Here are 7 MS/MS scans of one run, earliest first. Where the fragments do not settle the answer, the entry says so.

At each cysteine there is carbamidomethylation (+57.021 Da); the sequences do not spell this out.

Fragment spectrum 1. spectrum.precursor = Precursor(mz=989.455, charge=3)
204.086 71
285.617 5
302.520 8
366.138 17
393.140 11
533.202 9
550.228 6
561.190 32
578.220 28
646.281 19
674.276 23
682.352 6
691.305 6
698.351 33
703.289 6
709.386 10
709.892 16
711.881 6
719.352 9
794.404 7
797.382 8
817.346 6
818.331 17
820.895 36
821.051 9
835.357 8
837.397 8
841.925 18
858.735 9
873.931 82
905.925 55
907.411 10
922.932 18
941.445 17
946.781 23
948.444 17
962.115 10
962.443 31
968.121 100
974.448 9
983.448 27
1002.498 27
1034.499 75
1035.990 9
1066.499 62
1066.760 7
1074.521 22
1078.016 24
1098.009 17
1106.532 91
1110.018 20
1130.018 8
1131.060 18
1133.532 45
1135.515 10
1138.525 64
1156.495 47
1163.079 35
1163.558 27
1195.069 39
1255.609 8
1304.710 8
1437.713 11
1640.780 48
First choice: GGYDNALGSPSHPGM(+15.99)M(+15.99)GGPMPVRGPGQGPR 20% or GGYDNALGSPSHPGMM(+15.99)GGPM(+15.99)PVRGPGQGPR 20% or GGYDNALGSPSHPGM(+15.99)MGGPM(+15.99)PVRGPGQGPR 20% or something else 40%
Ions assigned for the leading candidate:
204.086 71 [none]
285.617 5 [none]
302.520 8 [none]
366.138 17 [none]
393.140 11 [b4+]
533.202 9 [none]
550.228 6 [a6+]
561.190 32 [b6-NH3+]
578.220 28 [b6+]
646.281 19 [none]
674.276 23 [b7-NH3+]
682.352 6 [none]
691.305 6 [b7+]
698.351 33 [none]
703.289 6 [none]
709.386 10 [none]
709.892 16 [none]
711.881 6 [none]
719.352 9 [none]
794.404 7 [none]
797.382 8 [none]
817.346 6 [b9-H2O+]
818.331 17 [b9-NH3+]
820.895 36 [none]
821.051 9 [none]
835.357 8 [b9+]
837.397 8 [none]
841.925 18 [none]
858.735 9 [none]
873.931 82 [y18-CH4SO++]
905.925 55 [y18++]
907.411 10 [none]
922.932 18 [none]
941.445 17 [none]
946.781 23 [none]
948.444 17 [none]
962.115 10 [none]
962.443 31 [none]
968.121 100 [prec-CH4SO+++]
974.448 9 [y19++]
983.448 27 [prec-H2O+++]
1002.498 27 [none]
1034.499 75 [y21-CH4SO++]
1035.990 9 [none]
1066.499 62 [y21++]
1066.760 7 [none]
1074.521 22 [none]
1078.016 24 [y22-CH4SO++]
1098.009 17 [none]
1106.532 91 [y23-CH4SO++]
1110.018 20 [y22++]
1130.018 8 [y23-NH3++]
1131.060 18 [none]
1133.532 45 [none]
1135.515 10 [none]
1138.525 64 [y23++]
1156.495 47 [b12+]
1163.079 35 [none]
1163.558 27 [none]
1195.069 39 [y24++]
1255.609 8 [none]
1304.710 8 [none]
1437.713 11 [none]
1640.780 48 [none]

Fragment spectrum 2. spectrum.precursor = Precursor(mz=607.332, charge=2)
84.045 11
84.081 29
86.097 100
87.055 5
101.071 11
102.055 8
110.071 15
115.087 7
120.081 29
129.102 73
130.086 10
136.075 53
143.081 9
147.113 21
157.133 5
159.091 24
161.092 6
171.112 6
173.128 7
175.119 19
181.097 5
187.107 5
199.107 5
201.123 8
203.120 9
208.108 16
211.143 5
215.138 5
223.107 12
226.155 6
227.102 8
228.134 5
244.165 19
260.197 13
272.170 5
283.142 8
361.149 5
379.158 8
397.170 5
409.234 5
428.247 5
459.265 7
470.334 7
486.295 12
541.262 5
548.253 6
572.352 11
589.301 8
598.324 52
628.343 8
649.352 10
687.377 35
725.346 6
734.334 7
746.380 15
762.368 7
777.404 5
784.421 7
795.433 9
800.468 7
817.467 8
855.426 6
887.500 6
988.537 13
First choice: QPTSIDLNAVR 99%
Elemental formula: C51H88N16O18
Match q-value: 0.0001
Stretches of unproven order: Q1-P2, N8-V10
Ions assigned:
84.045 11 [imm Q-NH3]
84.081 29 [none]
86.097 100 [imm L/I]
87.055 5 [imm N]
101.071 11 [a1+]
102.055 8 [none]
110.071 15 [none]
115.087 7 [none]
120.081 29 [none]
129.102 73 [none]
130.086 10 [none]
136.075 53 [none]
143.081 9 [none]
147.113 21 [none]
157.133 5 [none]
159.091 24 [none]
161.092 6 [none]
171.112 6 [none]
173.128 7 [none]
175.119 19 [y1+]
181.097 5 [none]
187.107 5 [none]
199.107 5 [none]
201.123 8 [none]
203.120 9 [none]
208.108 16 [b2-H2O+]
211.143 5 [none]
215.138 5 [none]
223.107 12 [none]
226.155 6 [none]
227.102 8 [none]
228.134 5 [none]
244.165 19 [none]
260.197 13 [none]
272.170 5 [none]
283.142 8 [none]
361.149 5 [none]
379.158 8 [none]
397.170 5 [b4-NH3+]
409.234 5 [none]
428.247 5 [none]
459.265 7 [y4+]
470.334 7 [none]
486.295 12 [none]
541.262 5 [none]
548.253 6 [none]
572.352 11 [y5+]
589.301 8 [none]
598.324 52 [prec-H2O++]
628.343 8 [none]
649.352 10 [none]
687.377 35 [y6+]
725.346 6 [none]
734.334 7 [none]
746.380 15 [none]
762.368 7 [none]
777.404 5 [none]
784.421 7 [none]
795.433 9 [none]
800.468 7 [y7+]
817.467 8 [none]
855.426 6 [none]
887.500 6 [y8+]
988.537 13 [y9+]

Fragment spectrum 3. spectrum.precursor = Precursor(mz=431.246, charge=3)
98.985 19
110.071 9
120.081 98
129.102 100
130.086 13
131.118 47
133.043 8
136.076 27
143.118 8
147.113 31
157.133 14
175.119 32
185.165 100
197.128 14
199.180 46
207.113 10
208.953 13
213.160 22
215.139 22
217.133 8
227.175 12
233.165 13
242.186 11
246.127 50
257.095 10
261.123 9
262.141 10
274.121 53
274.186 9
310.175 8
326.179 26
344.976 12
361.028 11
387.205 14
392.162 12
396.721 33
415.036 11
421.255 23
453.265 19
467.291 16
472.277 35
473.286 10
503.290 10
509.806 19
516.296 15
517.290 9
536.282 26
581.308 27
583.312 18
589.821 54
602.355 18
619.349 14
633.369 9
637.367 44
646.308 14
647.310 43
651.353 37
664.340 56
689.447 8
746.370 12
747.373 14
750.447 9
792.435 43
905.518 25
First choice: LCLLKQDFVR 99%
Elemental formula: C58H98N16O15S
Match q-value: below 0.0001
Stretches of unproven order: none
Ions assigned:
98.985 19 [none]
110.071 9 [none]
120.081 98 [imm F]
129.102 100 [none]
130.086 13 [none]
131.118 47 [none]
133.043 8 [imm C(cam)]
136.076 27 [none]
143.118 8 [none]
147.113 31 [none]
157.133 14 [none]
175.119 32 [y1+]
185.165 100 [none]
197.128 14 [none]
199.180 46 [none]
207.113 10 [none]
208.953 13 [none]
213.160 22 [none]
215.139 22 [none]
217.133 8 [none]
227.175 12 [none]
233.165 13 [none]
242.186 11 [none]
246.127 50 [a2+]
257.095 10 [none]
261.123 9 [none]
262.141 10 [none]
274.121 53 [b2+]
274.186 9 [y2+]
310.175 8 [none]
326.179 26 [none]
344.976 12 [none]
361.028 11 [none]
387.205 14 [b3+]
392.162 12 [none]
396.721 33 [y6++]
415.036 11 [none]
421.255 23 [y3+]
453.265 19 [y7++]
467.291 16 [none]
472.277 35 [none]
473.286 10 [none]
503.290 10 [none]
509.806 19 [y8++]
516.296 15 [none]
517.290 9 [none]
536.282 26 [y4+]
581.308 27 [y9-NH3++]
583.312 18 [none]
589.821 54 [y9++]
602.355 18 [none]
619.349 14 [none]
633.369 9 [none]
637.367 44 [none]
646.308 14 [none]
647.310 43 [y5-NH3+]
651.353 37 [none]
664.340 56 [y5+]
689.447 8 [none]
746.370 12 [none]
747.373 14 [none]
750.447 9 [none]
792.435 43 [y6+]
905.518 25 [y7+]

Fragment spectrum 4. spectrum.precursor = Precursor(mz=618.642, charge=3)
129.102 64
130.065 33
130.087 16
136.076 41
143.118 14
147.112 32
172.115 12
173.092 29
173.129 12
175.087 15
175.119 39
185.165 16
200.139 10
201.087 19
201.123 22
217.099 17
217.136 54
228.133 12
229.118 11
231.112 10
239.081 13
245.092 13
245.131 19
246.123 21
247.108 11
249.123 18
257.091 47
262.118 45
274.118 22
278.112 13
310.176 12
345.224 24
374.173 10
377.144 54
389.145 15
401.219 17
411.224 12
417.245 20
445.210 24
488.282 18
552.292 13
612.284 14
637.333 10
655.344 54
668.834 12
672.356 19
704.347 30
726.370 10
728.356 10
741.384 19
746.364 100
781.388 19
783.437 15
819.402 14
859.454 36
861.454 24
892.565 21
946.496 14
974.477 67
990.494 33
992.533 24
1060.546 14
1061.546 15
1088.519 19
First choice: EFGIAIDGGKDSLSM(+15.99)AAR 90%
Elemental formula: C78H128N22O28S
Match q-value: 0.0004
Stretches of unproven order: E1-I4, G8-A17
Ions assigned:
129.102 64 [none]
130.065 33 [none]
130.087 16 [none]
136.076 41 [none]
143.118 14 [none]
147.112 32 [none]
172.115 12 [none]
173.092 29 [none]
173.129 12 [none]
175.087 15 [none]
175.119 39 [y1+]
185.165 16 [none]
200.139 10 [none]
201.087 19 [none]
201.123 22 [none]
217.099 17 [none]
217.136 54 [none]
228.133 12 [none]
229.118 11 [none]
231.112 10 [none]
239.081 13 [none]
245.092 13 [none]
245.131 19 [none]
246.123 21 [none]
247.108 11 [none]
249.123 18 [a2+]
257.091 47 [none]
262.118 45 [none]
274.118 22 [none]
278.112 13 [none]
310.176 12 [none]
345.224 24 [none]
374.173 10 [none]
377.144 54 [none]
389.145 15 [none]
401.219 17 [none]
411.224 12 [none]
417.245 20 [none]
445.210 24 [none]
488.282 18 [none]
552.292 13 [none]
612.284 14 [y12++]
637.333 10 [none]
655.344 54 [none]
668.834 12 [y13++]
672.356 19 [none]
704.347 30 [y14++]
726.370 10 [none]
728.356 10 [b7-H2O+]
741.384 19 [none]
746.364 100 [b7+]
781.388 19 [none]
783.437 15 [none]
819.402 14 [none]
859.454 36 [none]
861.454 24 [none]
892.565 21 [none]
946.496 14 [none]
974.477 67 [none]
990.494 33 [none]
992.533 24 [none]
1060.546 14 [none]
1061.546 15 [none]
1088.519 19 [none]
Further peaks fit a co-eluting peptide: FNDIEEAIER, charge 2, m/z 618.30; its peaks: 262.118 [b2+], 377.144 [b3+], 417.245 [y3+], 488.282 [y4+], 859.454 [y7+], 974.477 [y8+], 1088.519 [y9+]

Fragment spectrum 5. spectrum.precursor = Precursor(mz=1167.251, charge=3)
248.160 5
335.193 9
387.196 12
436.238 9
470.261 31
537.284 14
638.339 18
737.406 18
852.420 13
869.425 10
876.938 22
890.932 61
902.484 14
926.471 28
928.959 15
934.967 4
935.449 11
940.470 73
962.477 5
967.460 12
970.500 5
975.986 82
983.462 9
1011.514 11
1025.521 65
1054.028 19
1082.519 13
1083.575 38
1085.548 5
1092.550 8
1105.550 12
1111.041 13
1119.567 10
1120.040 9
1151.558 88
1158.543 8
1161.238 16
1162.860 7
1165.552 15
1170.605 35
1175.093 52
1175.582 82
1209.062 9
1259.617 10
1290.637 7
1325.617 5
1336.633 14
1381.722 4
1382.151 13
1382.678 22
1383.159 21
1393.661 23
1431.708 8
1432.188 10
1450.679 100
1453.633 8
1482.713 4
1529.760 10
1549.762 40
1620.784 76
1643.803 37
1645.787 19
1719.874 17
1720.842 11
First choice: TERPINSATISPNFDHVAVGGGQPAMDVTTTSTK 90%
Elemental formula: C148H239N43O53S
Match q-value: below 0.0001
Stretches of unproven order: T1-R3, P4-T9, P12-N13, F14-D15, P24-A25, T33-K34
Ions assigned:
248.160 5 [y2+]
335.193 9 [y3+]
387.196 12 [b3+]
436.238 9 [y4+]
470.261 31 [none]
537.284 14 [y5+]
638.339 18 [y6+]
737.406 18 [y7+]
852.420 13 [y8+]
869.425 10 [none]
876.938 22 [none]
890.932 61 [b16++]
902.484 14 [none]
926.471 28 [none]
928.959 15 [y19++]
934.967 4 [none]
935.449 11 [none]
940.470 73 [b17++]
962.477 5 [none]
967.460 12 [b18-NH3++]
970.500 5 [b9+]
975.986 82 [b18++]
983.462 9 [y9+]
1011.514 11 [none]
1025.521 65 [b19++]
1054.028 19 [b20++]
1082.519 13 [none]
1083.575 38 [b10+]
1085.548 5 [none]
1092.550 8 [none]
1105.550 12 [none]
1111.041 13 [b22++]
1119.567 10 [none]
1120.040 9 [none]
1151.558 88 [y11+]
1158.543 8 [none]
1161.238 16 [prec-H2O+++]
1162.860 7 [none]
1165.552 15 [y23++]
1170.605 35 [b11+]
1175.093 52 [b23++]
1175.582 82 [none]
1209.062 9 [y24++]
1259.617 10 [none]
1290.637 7 [none]
1325.617 5 [none]
1336.633 14 [y13+]
1381.722 4 [b13+]
1382.151 13 [b27++]
1382.678 22 [none]
1383.159 21 [none]
1393.661 23 [y14+]
1431.708 8 [b28++]
1432.188 10 [none]
1450.679 100 [y15+]
1453.633 8 [none]
1482.713 4 [none]
1529.760 10 [none]
1549.762 40 [y16+]
1620.784 76 [y17+]
1643.803 37 [b15+]
1645.787 19 [none]
1719.874 17 [y18+]
1720.842 11 [none]

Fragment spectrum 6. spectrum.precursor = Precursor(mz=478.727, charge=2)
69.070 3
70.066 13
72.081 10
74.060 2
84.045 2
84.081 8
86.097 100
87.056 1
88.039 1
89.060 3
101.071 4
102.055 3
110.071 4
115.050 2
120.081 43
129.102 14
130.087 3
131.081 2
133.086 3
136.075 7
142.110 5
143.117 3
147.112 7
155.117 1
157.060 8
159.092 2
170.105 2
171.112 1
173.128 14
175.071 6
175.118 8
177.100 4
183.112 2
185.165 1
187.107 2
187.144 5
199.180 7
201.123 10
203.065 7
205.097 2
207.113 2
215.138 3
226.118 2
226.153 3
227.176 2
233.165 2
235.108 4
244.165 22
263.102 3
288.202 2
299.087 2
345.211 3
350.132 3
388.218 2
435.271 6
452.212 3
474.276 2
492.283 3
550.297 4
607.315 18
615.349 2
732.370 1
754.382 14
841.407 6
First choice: SDFGDFIR 99%
Elemental formula: C43H61N11O14
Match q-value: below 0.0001
Stretches of unproven order: S1-D2
Ions assigned:
69.070 3 [none]
70.066 13 [none]
72.081 10 [none]
74.060 2 [none]
84.045 2 [none]
84.081 8 [none]
86.097 100 [imm L/I]
87.056 1 [none]
88.039 1 [imm D]
89.060 3 [none]
101.071 4 [none]
102.055 3 [none]
110.071 4 [none]
115.050 2 [none]
120.081 43 [imm F]
129.102 14 [none]
130.087 3 [none]
131.081 2 [none]
133.086 3 [none]
136.075 7 [none]
142.110 5 [none]
143.117 3 [none]
147.112 7 [none]
155.117 1 [none]
157.060 8 [none]
159.092 2 [none]
170.105 2 [none]
171.112 1 [none]
173.128 14 [none]
175.071 6 [a2+]
175.118 8 [y1+]
177.100 4 [int. FG-CO]
183.112 2 [none]
185.165 1 [none]
187.107 2 [none]
187.144 5 [none]
199.180 7 [none]
201.123 10 [none]
203.065 7 [b2+]
205.097 2 [int. FG]
207.113 2 [none]
215.138 3 [none]
226.118 2 [none]
226.153 3 [none]
227.176 2 [none]
233.165 2 [none]
235.108 4 [int. DF-CO]
244.165 22 [none]
263.102 3 [int. DF]
288.202 2 [y2+]
299.087 2 [none]
345.211 3 [none]
350.132 3 [b3+]
388.218 2 [none]
435.271 6 [y3+]
452.212 3 [none]
474.276 2 [none]
492.283 3 [none]
550.297 4 [y4+]
607.315 18 [y5+]
615.349 2 [none]
732.370 1 [none]
754.382 14 [y6+]
841.407 6 [none]

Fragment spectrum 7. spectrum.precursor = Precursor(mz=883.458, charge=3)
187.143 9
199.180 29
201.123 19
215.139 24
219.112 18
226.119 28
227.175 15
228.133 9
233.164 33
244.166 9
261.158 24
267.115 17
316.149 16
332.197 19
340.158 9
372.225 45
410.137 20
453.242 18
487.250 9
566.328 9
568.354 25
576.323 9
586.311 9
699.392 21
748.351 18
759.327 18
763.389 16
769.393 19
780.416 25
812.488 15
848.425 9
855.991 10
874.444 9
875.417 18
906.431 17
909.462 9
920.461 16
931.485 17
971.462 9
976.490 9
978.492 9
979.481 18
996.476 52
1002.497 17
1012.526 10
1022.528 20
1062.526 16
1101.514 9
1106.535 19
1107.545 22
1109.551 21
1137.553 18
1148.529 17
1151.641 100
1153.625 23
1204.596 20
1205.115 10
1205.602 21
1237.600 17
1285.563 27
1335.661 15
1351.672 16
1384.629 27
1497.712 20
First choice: FIAVM(+15.99)YDDKEGVIPGNALIVDPQK 90%
Elemental formula: C120H190N28O37S
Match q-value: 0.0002
Stretches of unproven order: F1-I2, M5-G11, P14-A17, P22-K24
Ions assigned:
187.143 9 [none]
199.180 29 [none]
201.123 19 [none]
215.139 24 [none]
219.112 18 [none]
226.119 28 [none]
227.175 15 [none]
228.133 9 [none]
233.164 33 [a2+]
244.166 9 [none]
261.158 24 [b2+]
267.115 17 [none]
316.149 16 [none]
332.197 19 [b3+]
340.158 9 [int. PGNA]
372.225 45 [y3+]
410.137 20 [none]
453.242 18 [int. PGNAL]
487.250 9 [y4+]
566.328 9 [int. PGNALI]
568.354 25 [none]
576.323 9 [y11++]
586.311 9 [y5+]
699.392 21 [y6+]
748.351 18 [none]
759.327 18 [none]
763.389 16 [none]
769.393 19 [none]
780.416 25 [none]
812.488 15 [y7+]
848.425 9 [none]
855.991 10 [none]
874.444 9 [none]
875.417 18 [none]
906.431 17 [none]
909.462 9 [none]
920.461 16 [none]
931.485 17 [none]
971.462 9 [none]
976.490 9 [none]
978.492 9 [none]
979.481 18 [none]
996.476 52 [none]
1002.497 17 [none]
1012.526 10 [none]
1022.528 20 [none]
1062.526 16 [none]
1101.514 9 [none]
1106.535 19 [none]
1107.545 22 [none]
1109.551 21 [y20++]
1137.553 18 [none]
1148.529 17 [none]
1151.641 100 [y11+]
1153.625 23 [none]
1204.596 20 [none]
1205.115 10 [none]
1205.602 21 [none]
1237.600 17 [none]
1285.563 27 [b11+]
1335.661 15 [none]
1351.672 16 [none]
1384.629 27 [b12+]
1497.712 20 [b13+]

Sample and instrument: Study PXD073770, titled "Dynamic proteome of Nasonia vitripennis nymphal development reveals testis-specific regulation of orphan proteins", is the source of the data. Sampled organism(s): Nasonia vitripennis. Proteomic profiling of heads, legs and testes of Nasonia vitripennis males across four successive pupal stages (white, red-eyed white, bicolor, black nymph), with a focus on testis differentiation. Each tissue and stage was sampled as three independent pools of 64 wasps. Digestion enzyme: trypsin. Instrument of acquisition: Q Exactive HF.